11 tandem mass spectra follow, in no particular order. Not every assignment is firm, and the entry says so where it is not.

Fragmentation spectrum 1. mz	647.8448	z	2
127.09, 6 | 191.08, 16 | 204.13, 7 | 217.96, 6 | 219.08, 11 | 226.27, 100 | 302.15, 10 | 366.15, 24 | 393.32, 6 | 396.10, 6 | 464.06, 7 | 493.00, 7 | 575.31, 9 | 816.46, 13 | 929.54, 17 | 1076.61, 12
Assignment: M[+15.9949]AFILQAQATGK
Estimated probability: 90%
Fragment ions: 366.15 b(3), 929.54 y(9), 191.08 a(2), 816.46 y(8), 1076.61 y(10), 219.08 b(2), 302.15 b(3)-64, 575.31 y(6), 204.13 y(2)

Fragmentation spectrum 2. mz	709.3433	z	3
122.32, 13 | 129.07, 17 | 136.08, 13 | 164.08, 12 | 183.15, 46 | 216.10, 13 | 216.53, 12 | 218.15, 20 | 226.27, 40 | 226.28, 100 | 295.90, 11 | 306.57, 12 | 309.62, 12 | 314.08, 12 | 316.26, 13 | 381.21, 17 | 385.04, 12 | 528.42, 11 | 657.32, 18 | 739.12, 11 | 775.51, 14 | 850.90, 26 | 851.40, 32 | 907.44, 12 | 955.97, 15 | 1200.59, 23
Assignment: TNPIN[+0.9840]TFHNQSLTFEYAK
Estimated probability: 75%
Lower-ranked matches: TNPINTFHN[+0.9840]QSLTFEYAK - 5%
Same sequence; the site is what is uncertain.
Fragment ions (top candidate): 851.40 y(14)^2+i, 850.90 y(14)^2, 1200.59 y(10), 218.15 y(2), 657.32 y(5), 381.21 y(3), 955.97 y(16)^2, 136.08 Y immonium, 216.10 b(2), 907.44 y(15)^2

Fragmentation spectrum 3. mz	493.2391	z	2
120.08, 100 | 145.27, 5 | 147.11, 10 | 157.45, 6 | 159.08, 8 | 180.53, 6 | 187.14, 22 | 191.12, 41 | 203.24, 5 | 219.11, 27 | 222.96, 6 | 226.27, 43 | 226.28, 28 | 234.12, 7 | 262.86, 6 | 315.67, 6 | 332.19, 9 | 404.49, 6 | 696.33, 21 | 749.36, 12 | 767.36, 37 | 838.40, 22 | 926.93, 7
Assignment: FAASSW[+3.9949]GQK
Estimated probability: 85%
Fragment ions: 120.08 F immonium, 191.12 a(2), 767.36 y(7), 219.11 b(2), 838.40 y(8), 696.33 y(6), 749.36 y(7)-18, 147.11 y(1), 332.19 y(3), 159.08 AS internal

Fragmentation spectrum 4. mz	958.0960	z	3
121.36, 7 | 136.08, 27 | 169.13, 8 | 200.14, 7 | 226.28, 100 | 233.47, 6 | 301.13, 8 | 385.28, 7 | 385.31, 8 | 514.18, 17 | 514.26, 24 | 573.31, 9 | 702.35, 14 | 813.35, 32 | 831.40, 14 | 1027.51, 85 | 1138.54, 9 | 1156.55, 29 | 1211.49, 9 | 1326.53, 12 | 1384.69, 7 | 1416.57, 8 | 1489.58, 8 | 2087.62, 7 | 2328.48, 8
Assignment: HYPGQTEPDGEDYNIEPVEEGPRPF
Estimated probability: 90%
Fragment ions: 1027.51 y(9), 813.35 b(7), 1156.55 y(10), 136.08 Y immonium, 514.26 y(9)^2, 514.18 PDGED internal, 831.40 y(7), 702.35 y(6), 1326.53 b(12), 1138.54 y(10)-18, 573.31 y(5), 1211.49 b(11), 1489.58 b(13), 301.13 b(2)

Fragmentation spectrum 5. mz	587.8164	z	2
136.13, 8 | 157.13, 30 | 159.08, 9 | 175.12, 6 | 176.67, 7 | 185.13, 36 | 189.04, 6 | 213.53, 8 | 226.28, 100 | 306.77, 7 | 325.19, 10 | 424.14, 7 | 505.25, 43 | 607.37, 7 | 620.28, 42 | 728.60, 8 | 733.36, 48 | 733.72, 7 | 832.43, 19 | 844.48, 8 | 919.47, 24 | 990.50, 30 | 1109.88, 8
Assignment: LAASVLN[+0.9840]C[+57.0215]GLR
Estimated probability: 99%
Fragment ions: 733.36 y(6), 505.25 y(4), 620.28 y(5), 185.13 b(2), 157.13 a(2), 990.50 y(9), 919.47 y(8), 832.43 y(7), 325.19 b(4)-18, 159.08 AS internal, 175.12 y(1)

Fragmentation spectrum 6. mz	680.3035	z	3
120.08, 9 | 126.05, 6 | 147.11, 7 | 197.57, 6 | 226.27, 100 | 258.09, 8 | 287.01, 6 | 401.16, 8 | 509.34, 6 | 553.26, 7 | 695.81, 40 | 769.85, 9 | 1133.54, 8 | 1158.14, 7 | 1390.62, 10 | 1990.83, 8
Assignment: ADVDTFPC[+57.0215]C[+57.0215]VHLASW[+3.9949]EK
Estimated probability: 40%
Fragment ions: 695.81 y(11)^2, 1390.62 y(11), 120.08 F immonium, 401.16 b(4), 1133.54 y(9), 147.11 y(1), 553.26 y(4)

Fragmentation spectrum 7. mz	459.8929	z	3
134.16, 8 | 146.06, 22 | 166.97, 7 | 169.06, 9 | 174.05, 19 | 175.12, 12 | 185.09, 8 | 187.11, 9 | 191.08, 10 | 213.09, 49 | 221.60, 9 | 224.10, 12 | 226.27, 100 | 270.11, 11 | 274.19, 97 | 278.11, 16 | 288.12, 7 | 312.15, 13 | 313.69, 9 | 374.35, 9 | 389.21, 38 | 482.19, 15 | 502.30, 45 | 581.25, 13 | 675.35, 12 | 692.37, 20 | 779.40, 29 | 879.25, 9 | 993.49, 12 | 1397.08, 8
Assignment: EGTPDVSW[+3.9949]LDVR
Estimated probability: 90%
Fragment ions: 274.19 y(2), 213.09 PD internal, 502.30 y(4), 389.21 y(3), 779.40 y(6), 692.37 y(5), 278.11 SW[+3.9949] internal, 482.19 b(5)-18, 312.15 PDV internal, 581.25 b(6)-18, 993.49 y(8), 675.35 y(5)-17, 175.12 y(1), 270.11 b(3)-18, 169.06 b(2)-18, 187.11 VS internal, 185.09 PD-28 internal, 288.12 b(3)

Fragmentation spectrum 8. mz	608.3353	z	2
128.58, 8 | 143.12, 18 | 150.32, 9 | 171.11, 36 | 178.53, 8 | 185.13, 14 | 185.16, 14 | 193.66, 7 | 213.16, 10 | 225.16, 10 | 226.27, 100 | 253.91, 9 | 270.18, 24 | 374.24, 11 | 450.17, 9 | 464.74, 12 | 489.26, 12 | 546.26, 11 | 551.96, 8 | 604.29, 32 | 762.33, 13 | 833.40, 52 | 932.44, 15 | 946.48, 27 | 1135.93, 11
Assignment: VAVLTQN[+0.9840]DNIK
Estimated probability: 98%
Fragment ions: 833.40 y(7), 171.11 b(2), 604.29 y(5), 946.48 y(8), 270.18 b(3), 143.12 a(2), 185.16 VL-28 internal, 464.74 y(8)-18^2, 489.26 y(4), 374.24 y(3), 213.16 VL internal

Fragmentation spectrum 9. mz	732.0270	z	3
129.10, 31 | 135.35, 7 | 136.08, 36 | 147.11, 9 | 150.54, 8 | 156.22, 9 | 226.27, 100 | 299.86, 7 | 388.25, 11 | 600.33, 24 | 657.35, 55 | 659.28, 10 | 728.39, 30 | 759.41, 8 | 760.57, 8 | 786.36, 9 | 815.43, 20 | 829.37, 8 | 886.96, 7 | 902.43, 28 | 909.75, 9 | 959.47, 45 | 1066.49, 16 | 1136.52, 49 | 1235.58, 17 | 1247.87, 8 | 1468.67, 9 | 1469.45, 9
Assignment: KFEGPVDEYAVGSSAGPN[+0.9840]GALK
Estimated probability: 85%
Fragment ions: 657.35 y(7), 1136.52 b(10), 959.47 y(11), 136.08 Y immonium, 129.10 y(1)-18, 728.39 y(8), 600.33 y(6), 815.43 y(9), 388.25 y(4), 147.11 y(1)

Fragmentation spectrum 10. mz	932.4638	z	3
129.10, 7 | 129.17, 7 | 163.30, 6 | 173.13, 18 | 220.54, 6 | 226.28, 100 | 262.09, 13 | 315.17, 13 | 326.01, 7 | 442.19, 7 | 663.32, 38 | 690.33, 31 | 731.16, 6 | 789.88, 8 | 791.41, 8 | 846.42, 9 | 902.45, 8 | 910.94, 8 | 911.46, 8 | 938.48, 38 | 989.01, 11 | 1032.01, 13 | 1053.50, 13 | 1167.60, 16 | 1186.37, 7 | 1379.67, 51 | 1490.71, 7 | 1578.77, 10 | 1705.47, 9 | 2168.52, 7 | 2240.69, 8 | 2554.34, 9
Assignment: SINM[+15.9949]GTLSGVQLAQPQTN[+0.9840]FKPYGGNR
Estimated probability: 90%
Fragment ions: 1379.67 y(12), 663.32 y(6), 938.48 y(8), 690.33 y(12)^2, 173.13 a(2), 1167.60 y(22)^2, 315.17 b(3), 1032.01 y(19)^2, 262.09 NM[+15.9949] internal, 1053.50 y(9), 1578.77 y(14), 846.42 y(15)^2, 791.41 y(7), 789.88 y(14)^2, 1490.71 y(13)-17, 442.19 PQTN[+0.9840] internal

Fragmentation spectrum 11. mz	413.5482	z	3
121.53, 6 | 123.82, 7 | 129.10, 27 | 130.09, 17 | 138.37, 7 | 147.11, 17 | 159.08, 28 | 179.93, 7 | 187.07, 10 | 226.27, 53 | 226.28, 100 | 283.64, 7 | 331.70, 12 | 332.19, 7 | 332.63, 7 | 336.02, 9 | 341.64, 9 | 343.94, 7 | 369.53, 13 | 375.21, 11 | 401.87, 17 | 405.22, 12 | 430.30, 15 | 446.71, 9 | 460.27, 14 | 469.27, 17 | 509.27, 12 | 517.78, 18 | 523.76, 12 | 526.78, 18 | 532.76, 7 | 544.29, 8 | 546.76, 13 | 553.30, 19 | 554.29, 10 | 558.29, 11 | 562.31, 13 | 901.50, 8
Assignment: DADKEIVAVIK with a calcium ion in place of two protons (+37.947 Da); the site is not settled
Estimated probability: 90%
Fragment ions: 159.08 a(2), 129.10 y(1)-18, 553.30 y(10)-18^2, 517.78 y(9)-18^2, 526.78 y(9)^2, 147.11 y(1), 469.27 y(8)^2, 130.09 y(1)-17, 430.30 y(4), 460.27 y(8)-18^2, 546.76 b(10)^2, 562.31 y(10)^2, 405.22 y(7)^2, 375.21 y(10)^3, 187.07 b(2)

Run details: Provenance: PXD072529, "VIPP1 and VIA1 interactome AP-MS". The study's record names Synechocystis sp. PCC 6803 and Chlamydomonas reinhardtii. The sample: extract: co-immunoprecipitation eluate, in-gel trypsin digest. The protease used was trypsin. MS/MS fragmentation: HCD.